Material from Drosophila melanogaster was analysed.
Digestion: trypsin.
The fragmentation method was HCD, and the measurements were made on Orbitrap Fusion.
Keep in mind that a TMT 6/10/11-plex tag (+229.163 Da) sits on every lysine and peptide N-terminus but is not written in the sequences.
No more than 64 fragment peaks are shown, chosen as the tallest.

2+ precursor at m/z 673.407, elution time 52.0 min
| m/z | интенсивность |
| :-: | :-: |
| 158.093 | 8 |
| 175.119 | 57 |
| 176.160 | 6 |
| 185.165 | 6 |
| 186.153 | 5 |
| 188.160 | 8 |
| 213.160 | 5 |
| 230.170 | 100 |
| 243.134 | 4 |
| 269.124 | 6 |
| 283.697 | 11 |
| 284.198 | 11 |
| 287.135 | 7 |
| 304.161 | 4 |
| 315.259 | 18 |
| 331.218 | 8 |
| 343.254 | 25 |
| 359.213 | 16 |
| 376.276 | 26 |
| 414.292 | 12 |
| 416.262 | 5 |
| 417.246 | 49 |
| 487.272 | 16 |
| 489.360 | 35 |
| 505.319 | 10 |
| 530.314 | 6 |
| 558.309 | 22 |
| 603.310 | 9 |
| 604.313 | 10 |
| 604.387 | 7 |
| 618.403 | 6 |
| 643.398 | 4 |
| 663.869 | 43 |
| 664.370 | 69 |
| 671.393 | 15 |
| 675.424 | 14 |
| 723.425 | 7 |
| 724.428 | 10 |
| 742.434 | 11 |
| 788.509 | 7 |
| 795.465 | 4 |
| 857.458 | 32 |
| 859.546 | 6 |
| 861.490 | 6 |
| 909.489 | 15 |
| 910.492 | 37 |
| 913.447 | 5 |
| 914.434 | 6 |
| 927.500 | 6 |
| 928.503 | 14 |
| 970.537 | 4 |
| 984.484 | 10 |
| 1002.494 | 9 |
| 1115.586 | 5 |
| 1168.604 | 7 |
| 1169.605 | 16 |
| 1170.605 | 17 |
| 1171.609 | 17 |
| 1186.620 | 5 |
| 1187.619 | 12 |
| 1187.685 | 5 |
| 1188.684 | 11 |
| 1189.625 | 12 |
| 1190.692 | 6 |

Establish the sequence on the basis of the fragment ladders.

Since the precursor at m/z 673.407 has charge 2+, its neutral mass is 1344.799 Da.

y ions: C-terminus first, starting mass water plus a proton (19.018):
y1 376.276: +357.258 = K(+229.16)
y2 489.360: +113.084 = L/I
y3 604.387: +115.027 = D
y4 675.424: +71.037 = A
y5 788.509: +113.085 = L/I
y6 859.546: +71.037 = A
Mass difference, last y ion to MH+: 486.26 = a gap that fits A + W, or E + Q, after taking off the terminal +229.16 (order open)

In the b series, reading runs from the N-terminus and begins at a proton (1.007):
b1 359.213: +358.206 = E with the terminal +229.16
b2 487.272: +128.059 = Q
b3 558.309: +71.037 = A
b4 671.393: +113.084 = L/I
b5 742.434: +71.041 = A
b6 857.458: +115.024 = D
b7 970.537: +113.079 = L/I
Spacing between the final b ion and MH+ minus water: 357.26 = K(+229.16)

Calculated mass 1344.802 Da; matched peptide EQAIADIK. Caveat: nothing in these steps tells L from I.

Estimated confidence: very strong, 99%
Assigned peaks: y1 376.28 | y2 489.36 | y3 604.39 | y4 675.42 | y5 788.51 | y6 859.55 | b1 359.21 | b2 487.27 | b3 558.31 | b4 671.39 | b5 742.43 | b6 857.46 | b7 970.54 | a1 331.22 | a3 530.31 | a4 643.40 | tag ion 230.17